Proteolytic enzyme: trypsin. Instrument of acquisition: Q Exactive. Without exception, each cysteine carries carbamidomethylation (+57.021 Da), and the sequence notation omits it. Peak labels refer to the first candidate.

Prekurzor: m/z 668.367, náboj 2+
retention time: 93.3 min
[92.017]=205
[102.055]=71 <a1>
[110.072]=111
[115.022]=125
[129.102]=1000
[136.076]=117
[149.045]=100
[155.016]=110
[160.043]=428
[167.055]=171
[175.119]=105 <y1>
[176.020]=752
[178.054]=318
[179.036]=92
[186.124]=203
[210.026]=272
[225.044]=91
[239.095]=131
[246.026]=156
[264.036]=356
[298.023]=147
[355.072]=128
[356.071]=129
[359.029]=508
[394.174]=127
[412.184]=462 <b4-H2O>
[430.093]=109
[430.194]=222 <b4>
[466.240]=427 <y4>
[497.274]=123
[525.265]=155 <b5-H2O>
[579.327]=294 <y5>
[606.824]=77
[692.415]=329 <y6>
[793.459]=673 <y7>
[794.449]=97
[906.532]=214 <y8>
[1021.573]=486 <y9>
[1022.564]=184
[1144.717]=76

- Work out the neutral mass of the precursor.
  The calculation (m/z − 1.00728) × 2 returns 1334.719 Da.

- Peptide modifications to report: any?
  No reportable modification.

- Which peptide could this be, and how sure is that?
  EGKDITLIGFSR
Confidence: 99%